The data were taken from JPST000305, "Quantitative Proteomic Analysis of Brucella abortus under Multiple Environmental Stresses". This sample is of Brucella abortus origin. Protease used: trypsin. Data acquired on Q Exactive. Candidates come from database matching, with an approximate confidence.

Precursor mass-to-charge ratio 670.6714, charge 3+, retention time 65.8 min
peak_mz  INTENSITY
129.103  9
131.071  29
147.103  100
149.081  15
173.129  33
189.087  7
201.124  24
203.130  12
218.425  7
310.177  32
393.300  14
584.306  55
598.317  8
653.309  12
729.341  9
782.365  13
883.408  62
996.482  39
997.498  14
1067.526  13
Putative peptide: VTSEPASGLTALTEDLDYK (90%)
Modifications: none | Chemical formula: C87H140N20O34 | Share of listed intensity explained: 50% | Bonds covered: 8 of 18 | Protein match: NuoE, NADH dehydrogenase I, E subunit (nuoE, Q57DU7) | Position in protein: 189-207 | Organism: Brucella abortus | Precursor neutral mass: 2008.992 Da | Order not fixed by the main ion series: V1-T2, S3-G8, L9-T10, D15-D17, Y18-K19
Peak labels: 310.177 is y2 | 653.309 is y5 | 782.365 is y6 | 883.408 is y7 | 996.482 is y8 | 1067.526 is y9 | 201.124 is b2 | 729.341 is b8 | 129.103 is y1-H2O | 173.129 is a2 | 189.087 is int TS